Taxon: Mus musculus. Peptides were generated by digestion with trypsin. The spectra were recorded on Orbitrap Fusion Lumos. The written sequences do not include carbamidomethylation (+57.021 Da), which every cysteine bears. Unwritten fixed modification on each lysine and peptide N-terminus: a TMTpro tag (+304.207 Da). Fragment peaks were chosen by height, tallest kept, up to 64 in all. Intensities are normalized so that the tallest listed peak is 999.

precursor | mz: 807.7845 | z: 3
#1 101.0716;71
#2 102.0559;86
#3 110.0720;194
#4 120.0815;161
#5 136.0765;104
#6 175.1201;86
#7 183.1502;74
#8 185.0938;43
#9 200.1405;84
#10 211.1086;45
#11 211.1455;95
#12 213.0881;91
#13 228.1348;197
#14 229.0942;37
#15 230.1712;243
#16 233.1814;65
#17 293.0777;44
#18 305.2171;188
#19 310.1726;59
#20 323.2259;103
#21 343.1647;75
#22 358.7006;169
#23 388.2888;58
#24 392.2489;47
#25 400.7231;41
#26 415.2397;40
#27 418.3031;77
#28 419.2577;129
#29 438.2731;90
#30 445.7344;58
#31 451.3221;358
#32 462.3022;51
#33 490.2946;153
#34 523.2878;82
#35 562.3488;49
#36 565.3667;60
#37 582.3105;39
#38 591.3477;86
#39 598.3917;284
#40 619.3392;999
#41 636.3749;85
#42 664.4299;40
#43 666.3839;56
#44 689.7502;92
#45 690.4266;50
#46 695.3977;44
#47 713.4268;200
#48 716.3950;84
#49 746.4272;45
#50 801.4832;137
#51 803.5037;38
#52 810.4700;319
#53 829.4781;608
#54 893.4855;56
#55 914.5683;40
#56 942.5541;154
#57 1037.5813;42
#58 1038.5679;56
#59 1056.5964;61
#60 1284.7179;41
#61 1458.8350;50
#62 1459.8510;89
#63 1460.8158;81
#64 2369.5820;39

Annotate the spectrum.
102.0559 imm(E)
120.0815 imm(F)
183.1502 internal PL-CO
185.0938 internal PD-CO
200.1405 internal IN-CO
211.1455 internal PL
213.0881 internal PD
228.1348 internal IN
229.0942 internal NN
305.2171 whole tag
343.1647 internal NLD
419.2577 b1
438.2731 internal PLIN
451.3221 y1
462.3022 a2
490.2946 b2
591.3477 a3
598.3917 y2
619.3392 b3
666.3839 internal PLINLD
695.3977 y3-H2O
713.4268 y3
716.3950 b4
801.4832 a5
810.4700 y4
829.4781 b5
893.4855 y13-NH3++
914.5683 a6
942.5541 b6
1038.5679 y6
1056.5964 b7
1284.7179 b9

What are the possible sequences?
NAEPLINLDVNNPDFK (confidence 99%)

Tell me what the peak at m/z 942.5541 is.
m/z 942.5541, ion b6, the first 6 residues (NAEPLI), charge 1+.

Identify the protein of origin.
RNA transcription, translation and transport factor protein (RTRAF, Q9CQE8), residues 116 to 131.